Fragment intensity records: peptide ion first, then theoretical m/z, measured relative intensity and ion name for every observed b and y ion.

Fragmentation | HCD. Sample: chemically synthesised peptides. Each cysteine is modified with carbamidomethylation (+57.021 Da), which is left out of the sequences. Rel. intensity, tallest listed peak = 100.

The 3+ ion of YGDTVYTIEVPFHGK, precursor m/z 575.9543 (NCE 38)
147.113 12 y1
204.134 17 y2
221.092 12 b2
293.161 16 y5++
336.119 21 b3
341.193 76 y3
342.695 1 y6++
437.167 15 b4
488.262 14 y4
536.235 11 b5
585.314 100 y5
684.383 20 y6
699.298 2 b6
800.346 2 b7
813.425 15 y7
926.509 7 y8
1027.557 6 y9
1190.620 3 y10

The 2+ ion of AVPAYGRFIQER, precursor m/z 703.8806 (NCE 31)
171.113 7 b2
175.119 37 y1
268.166 2 b3
304.162 3 y2
339.203 2 b4
432.220 3 y3
453.251 3 y7++
534.783 3 y8++
545.304 4 y4
618.828 100 y10++
668.362 4 y11++
692.373 10 y5
715.389 3 b7
975.541 2 b9
1103.600 3 b10
1232.642 23 b11
1236.648 7 y10

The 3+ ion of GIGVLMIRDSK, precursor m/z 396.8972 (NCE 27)
147.113 11 y1
171.113 27 b2
228.134 5 b3
234.145 57 y2
349.172 2 y3
375.202 7 y6++
431.744 57 y7++
481.279 6 y8++
505.273 10 y4
509.789 100 y9++
521.789 2 b10++
618.357 31 y5
749.397 53 y6
862.482 43 y7

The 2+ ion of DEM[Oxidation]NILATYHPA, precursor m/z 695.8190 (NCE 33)
187.108 88 y2
245.077 34 b2
324.167 71 y3
392.112 73 b3
506.155 68 b4
573.784 2 y10++
588.278 42 y5
619.239 43 b5
651.295 4 b11++
659.315 73 y6
732.323 3 b6
772.399 100 y7
803.360 3 b7
885.483 13 y8
999.526 12 y9
1146.561 2 y10

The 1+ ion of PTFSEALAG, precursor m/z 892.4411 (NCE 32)
199.108 36 b2
346.176 28 b3
433.208 31 b4
562.251 49 b5
633.288 100 b6
746.372 20 b7
817.409 6 b8

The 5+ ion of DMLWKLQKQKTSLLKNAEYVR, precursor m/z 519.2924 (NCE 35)
175.119 71 y1
247.075 100 b2
274.187 29 y2
360.159 14 b3
376.190 7 y6++
437.251 89 y3
440.238 39 y7++
496.780 18 y8++
553.322 14 y9++
559.993 11 y14+++
566.293 57 y4
586.318 4 b9++
596.838 32 y10++
602.679 4 y15+++
637.330 64 y5
640.374 43 y16+++
647.362 25 y11++
683.072 75 y17+++
711.409 14 y12++
745.099 21 y18+++
751.373 75 y6
775.438 7 y13++
839.486 11 y14++
879.468 21 y7
903.515 4 y15++
960.057 7 y16++
992.552 7 y8

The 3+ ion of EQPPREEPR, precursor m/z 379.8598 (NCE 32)
175.119 8 y1
258.108 2 b2
272.172 24 y2
343.683 7 y5++
392.209 43 y6++
401.214 2 y3
440.735 100 y7++
504.765 1 y8++
530.257 5 y4
783.411 1 y6

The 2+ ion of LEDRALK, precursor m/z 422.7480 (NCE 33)
147.113 93 y1
243.134 8 b2
244.171 7 y4++
260.197 15 y2
301.685 7 y5++
366.206 11 y6++
487.335 12 y4
514.262 16 b4
585.299 32 b5
602.362 65 y5
698.383 34 b6
731.405 100 y6